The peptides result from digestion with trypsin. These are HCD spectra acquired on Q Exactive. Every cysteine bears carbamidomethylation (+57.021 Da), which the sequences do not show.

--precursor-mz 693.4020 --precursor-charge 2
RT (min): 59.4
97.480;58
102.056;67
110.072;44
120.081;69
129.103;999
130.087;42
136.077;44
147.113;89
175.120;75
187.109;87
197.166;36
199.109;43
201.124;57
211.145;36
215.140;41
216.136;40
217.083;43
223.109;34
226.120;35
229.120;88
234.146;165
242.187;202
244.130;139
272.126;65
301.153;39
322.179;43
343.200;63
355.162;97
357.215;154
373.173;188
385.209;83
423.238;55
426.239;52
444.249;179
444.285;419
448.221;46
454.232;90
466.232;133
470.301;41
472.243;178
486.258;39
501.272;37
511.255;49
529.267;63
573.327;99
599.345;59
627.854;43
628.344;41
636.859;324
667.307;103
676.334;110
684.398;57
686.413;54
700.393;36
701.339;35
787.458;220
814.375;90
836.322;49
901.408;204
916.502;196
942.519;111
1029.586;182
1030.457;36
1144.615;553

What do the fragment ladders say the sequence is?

From precursor m/z 693.4020 and charge 2+, the neutral mass comes to 1384.789 Da.

Series: y; read from: C-terminus; start: water plus a proton (19.018):
y1 147.113: +128.095 = K
y2 234.146: +87.033 = S
y4 444.285: +210.139 = possibly L/I + P (order not shown)
y5 573.327: +129.042 = E
y6 686.413: +113.086 = L/I
y7 787.458: +101.045 = T
y8 916.502: +129.044 = E
y9 1029.586: +113.084 = L/I
y10 1144.615: +115.029 = D
Remainder from the last y ion to MH+: 241.18 = possibly K + L/I (order not shown)

Start at 1.007 (a proton) and follow the b series from the N-terminus:
b2 242.187: +241.180 = possibly K + L/I (order not shown)
b3 357.215: +115.028 = D
b4 470.301: +113.086 = L/I
b5 599.345: +129.044 = E
b6 700.393: +101.048 = T
b8 942.519: +242.126 = possibly E + L/I, or K + N (order not shown)

The steps fix [gap 241.180]DLETLE[gap 210.139]SK, where a mass stands for residues that they leave open. Any L could be I.

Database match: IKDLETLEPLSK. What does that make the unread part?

IK accounts for the 241.180 gap (calc. 241.179).
PL accounts for the 210.139 gap (calc. 210.137).
Calculated mass 1384.781 Da; observed 1384.789 Da.

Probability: 99%
Assignments:
147.113: y1
234.146: y2
444.285: y4
573.327: y5
686.413: y6
787.458: y7
916.502: y8
1029.586: y9
1144.615: y10
636.859: y11(2+)
242.187: b2
357.215: b3
470.301: b4
599.345: b5
700.393: b6
942.519: b8
129.103: y1-H2O
130.087: y1-NH3
216.136: y2-H2O
627.854: y11-H2O(2+)
628.344: y11-NH3(2+)
684.398: prec-H2O(2+)
201.124: int LS
211.145: int PL
215.140: int TL
229.120: int DL
244.130: int KD
486.258: int KDLE
102.056: Imm-E